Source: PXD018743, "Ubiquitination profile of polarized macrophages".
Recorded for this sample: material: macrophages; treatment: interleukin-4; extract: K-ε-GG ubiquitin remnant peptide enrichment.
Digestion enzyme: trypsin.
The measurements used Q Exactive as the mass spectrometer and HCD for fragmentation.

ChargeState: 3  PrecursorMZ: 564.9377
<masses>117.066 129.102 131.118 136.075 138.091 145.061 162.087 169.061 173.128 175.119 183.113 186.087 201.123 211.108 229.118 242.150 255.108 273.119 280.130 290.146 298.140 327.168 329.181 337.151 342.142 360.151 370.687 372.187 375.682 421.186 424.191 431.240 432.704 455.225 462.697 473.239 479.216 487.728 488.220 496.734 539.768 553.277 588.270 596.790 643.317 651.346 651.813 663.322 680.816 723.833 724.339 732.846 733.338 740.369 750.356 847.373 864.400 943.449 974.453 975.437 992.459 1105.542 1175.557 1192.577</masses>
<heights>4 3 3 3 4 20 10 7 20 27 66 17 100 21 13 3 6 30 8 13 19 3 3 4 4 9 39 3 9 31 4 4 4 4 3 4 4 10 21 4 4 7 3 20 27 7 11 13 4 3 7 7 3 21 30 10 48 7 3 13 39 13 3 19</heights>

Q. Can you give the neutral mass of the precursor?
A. 1691.791 Da = 3 × (m/z − 1.00728).

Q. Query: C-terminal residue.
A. Residue: arginine (R).

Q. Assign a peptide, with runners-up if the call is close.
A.
#1 EVSGQSLQNSK[GG]MDR, 0.99

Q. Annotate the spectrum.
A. int SG-CO 117.066; int SG 145.061; y1 175.119; int GQ 186.087; a2 201.123; b2-H2O 211.108; b2 229.118; int LQ 242.150; y2-NH3 273.119; y2 290.146; b3-H2O 298.140; int QSL 329.181; int SGQS 360.151; int VSGQ 372.187; y5(2+) 375.682; y3 421.186; y6-NH3(2+) 424.191; y6(2+) 432.704; y7-H2O(2+) 487.728; y7-NH3(2+) 488.220; y7(2+) 496.734; y8(2+) 553.277; y9(2+) 596.790; y10-H2O(2+) 651.813; y4 663.322; y11-NH3(2+) 680.816; y12-NH3(2+) 724.339; y12(2+) 732.846; y5 750.356; y6-NH3 847.373; y6 864.400; b9 943.449; y7-H2O 974.453; y7-NH3 975.437; y7 992.459; y8 1105.542; y9-NH3 1175.557; y9 1192.577

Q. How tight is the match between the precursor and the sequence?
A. From the calculated m/z, 564.9372, an error of +0.9 ppm follows.